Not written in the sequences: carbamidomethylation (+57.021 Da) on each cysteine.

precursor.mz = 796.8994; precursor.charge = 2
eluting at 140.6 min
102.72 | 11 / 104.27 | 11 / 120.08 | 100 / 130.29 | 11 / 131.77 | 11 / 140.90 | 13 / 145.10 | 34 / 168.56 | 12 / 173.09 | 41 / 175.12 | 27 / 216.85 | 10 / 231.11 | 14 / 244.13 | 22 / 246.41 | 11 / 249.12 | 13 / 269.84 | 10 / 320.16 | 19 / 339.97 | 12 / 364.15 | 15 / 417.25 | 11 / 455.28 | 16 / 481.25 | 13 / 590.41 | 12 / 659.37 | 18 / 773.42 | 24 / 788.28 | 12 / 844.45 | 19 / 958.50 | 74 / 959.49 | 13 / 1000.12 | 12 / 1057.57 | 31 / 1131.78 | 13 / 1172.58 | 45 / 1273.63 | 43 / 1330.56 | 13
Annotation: {"120.08": "imm F", "958.50": "y8", "1172.58": "y10", "1273.63": "y11", "173.09": "b2", "145.10": "a2", "1057.57": "y9", "175.12": "y1", "773.42": "y6", "320.16": "b3", "844.45": "y7", "659.37": "y5", "364.15": "int FTD", "231.11": "int FT-H2O", "249.12": "int FT", "417.25": "y3"}
Possible sequences:
1) TAFTDVNANEILER - 99%
Theoretical neutral mass: 1591.7842 Da
Share of listed intensity explained: 69%
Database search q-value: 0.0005
Species: Physcomitrium patens
Measured neutral mass: 1591.784 Da

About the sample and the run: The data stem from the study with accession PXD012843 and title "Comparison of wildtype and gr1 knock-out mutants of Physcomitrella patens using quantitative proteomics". This one is from Physcomitrium patens. Experimental condition: material: protonema; treatment: low light; mixed genotypes: wild type background (plastid roGFP2 sensor line) and gr1 knockout. Proteins were subjected to digestion with trypsin. MS instrument: Q Exactive | fragmentation: HCD.